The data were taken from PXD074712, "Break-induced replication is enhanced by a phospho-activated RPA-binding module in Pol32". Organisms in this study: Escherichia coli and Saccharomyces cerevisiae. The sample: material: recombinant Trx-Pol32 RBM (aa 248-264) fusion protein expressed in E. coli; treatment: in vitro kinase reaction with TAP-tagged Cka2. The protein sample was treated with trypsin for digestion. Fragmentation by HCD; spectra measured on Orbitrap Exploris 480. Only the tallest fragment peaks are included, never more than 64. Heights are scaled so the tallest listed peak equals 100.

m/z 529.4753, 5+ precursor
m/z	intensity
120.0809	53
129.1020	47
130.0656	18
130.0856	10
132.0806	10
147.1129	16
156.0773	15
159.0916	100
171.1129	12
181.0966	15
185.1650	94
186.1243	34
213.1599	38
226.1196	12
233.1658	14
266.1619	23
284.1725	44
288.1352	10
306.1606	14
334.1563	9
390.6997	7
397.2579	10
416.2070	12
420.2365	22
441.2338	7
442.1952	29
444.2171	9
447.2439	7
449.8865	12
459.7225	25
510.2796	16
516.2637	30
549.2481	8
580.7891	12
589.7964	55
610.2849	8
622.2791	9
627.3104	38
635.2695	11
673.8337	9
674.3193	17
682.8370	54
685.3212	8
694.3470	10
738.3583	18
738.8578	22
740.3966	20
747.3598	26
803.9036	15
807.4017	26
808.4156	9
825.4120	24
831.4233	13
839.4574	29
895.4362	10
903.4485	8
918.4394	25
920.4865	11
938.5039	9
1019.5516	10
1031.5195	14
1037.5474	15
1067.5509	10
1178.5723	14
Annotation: 159.09 = immonium W, 185.17 = a2+, 589.80 = y9++, 682.84 = y10++, 120.08 = immonium F, 129.10 = y1-H2O+, 284.17 = y2+, 213.16 = b2+, 627.31 = PTLEW internal, 186.12 = GK internal, 516.26 = y8++, 442.20 = PQTD internal, 839.46 = b8+, 747.36 = y11++, 459.72 = y7++, 918.44 = y7+, 266.16 = y2-H2O+, 738.86 = y11-H2O++ isotope, 420.24 = b8++, 738.36 = y11-H2O++, 674.32 = y16+++, 147.11 = y1+, 510.28 = b10-H2O++, 803.90 = y12++, 306.16 = WF-CO internal, 1031.52 = y8+, 416.21 = y6++, 580.79 = y9-H2O++, 226.12 = PQ internal, 171.11 = LG internal, 397.26 = y3+, 130.09 = y1-NH3+, 1019.55 = b10-H2O+, 694.35 = y5+, 334.16 = WF internal, 673.83 = y10-H2O++, 441.23 = PTLE internal
Call: VLGKPQTDPTLEWFLSHC(+57.02)HIHK [high, 99%]
Modifications: carbamidomethylation on C18
Calculated mass: 2642.3428 Da
Share of listed intensity explained: 75%
Backbone bonds with an ion: 14 of 21
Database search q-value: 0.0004
Taxon: Escherichia coli
Measured neutral mass: 2642.340 Da
Stretches of unproven order: V1-L2, G3-Q6, T7-D8, P9-T10, C18-H19